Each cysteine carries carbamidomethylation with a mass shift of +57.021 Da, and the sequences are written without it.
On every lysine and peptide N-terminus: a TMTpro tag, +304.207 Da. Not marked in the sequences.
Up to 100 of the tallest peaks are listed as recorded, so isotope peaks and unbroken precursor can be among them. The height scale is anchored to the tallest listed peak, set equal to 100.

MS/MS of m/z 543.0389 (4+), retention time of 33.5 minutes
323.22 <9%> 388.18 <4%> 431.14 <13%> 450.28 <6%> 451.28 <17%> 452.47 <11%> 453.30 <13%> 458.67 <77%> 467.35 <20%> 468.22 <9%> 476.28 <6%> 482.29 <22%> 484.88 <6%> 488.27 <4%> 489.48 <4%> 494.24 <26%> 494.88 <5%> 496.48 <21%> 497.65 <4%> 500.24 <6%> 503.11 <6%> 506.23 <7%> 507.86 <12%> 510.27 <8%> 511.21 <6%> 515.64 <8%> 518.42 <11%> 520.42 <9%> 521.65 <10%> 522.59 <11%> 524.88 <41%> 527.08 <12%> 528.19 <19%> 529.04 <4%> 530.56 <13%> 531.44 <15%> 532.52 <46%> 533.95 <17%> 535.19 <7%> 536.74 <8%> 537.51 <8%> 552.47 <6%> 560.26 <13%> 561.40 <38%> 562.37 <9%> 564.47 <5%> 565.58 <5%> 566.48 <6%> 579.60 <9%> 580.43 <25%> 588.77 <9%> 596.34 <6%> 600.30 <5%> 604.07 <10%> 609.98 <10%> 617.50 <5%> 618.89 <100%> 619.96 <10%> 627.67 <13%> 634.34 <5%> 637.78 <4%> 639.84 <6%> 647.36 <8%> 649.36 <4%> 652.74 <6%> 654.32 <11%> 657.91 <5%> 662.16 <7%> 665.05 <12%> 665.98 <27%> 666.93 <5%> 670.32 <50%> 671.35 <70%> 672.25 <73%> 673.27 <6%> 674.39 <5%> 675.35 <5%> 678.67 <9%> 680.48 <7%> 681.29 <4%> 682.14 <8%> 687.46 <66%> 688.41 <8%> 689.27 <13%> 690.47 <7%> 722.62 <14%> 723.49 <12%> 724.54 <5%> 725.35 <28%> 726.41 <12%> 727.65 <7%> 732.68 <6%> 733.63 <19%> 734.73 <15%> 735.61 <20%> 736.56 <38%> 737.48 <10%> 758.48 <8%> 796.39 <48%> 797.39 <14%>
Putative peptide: YWAAHDKEEAANR
Match confidence: near certain
Modifications: only the fixed ones | Chemical formula: C84[13C]14H147N23[15N]4O28 | Precursor mass error: +0.2 ppm | Bond coverage: 8 of 12 | Source protein: Contactin-1 (CNTN1, Q12860) | Residues: 844-856 | Measured neutral mass: 2168.126 Da | Order taken from the database: Y1-W2, A10-R13
Annotated peaks: 618.89 -> y8++, 458.67 -> y9+++, 687.46 -> y9++, 796.39 -> b4, 524.88 -> b6++, 561.40 -> y7++, 725.35 -> b3, 797.39 -> b4 isotope, 560.26 -> y5, 431.14 -> y4, 689.27 -> y6, 726.41 -> b3 isotope, 654.32 -> b2

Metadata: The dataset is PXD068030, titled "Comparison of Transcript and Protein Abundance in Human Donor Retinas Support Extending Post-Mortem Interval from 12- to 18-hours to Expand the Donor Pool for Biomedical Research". organism=Homo sapiens. Experimental condition: material: retina (macular punch inferior to fovea); mixed in multiplex: post-mortem interval 12 h and 18 h, 7 donors; fraction: high pH fraction 24% acetonitrile. enzyme=trypsin. Setup: Orbitrap Eclipse, CID. Fragment m/z values are accurate only to about 0.5.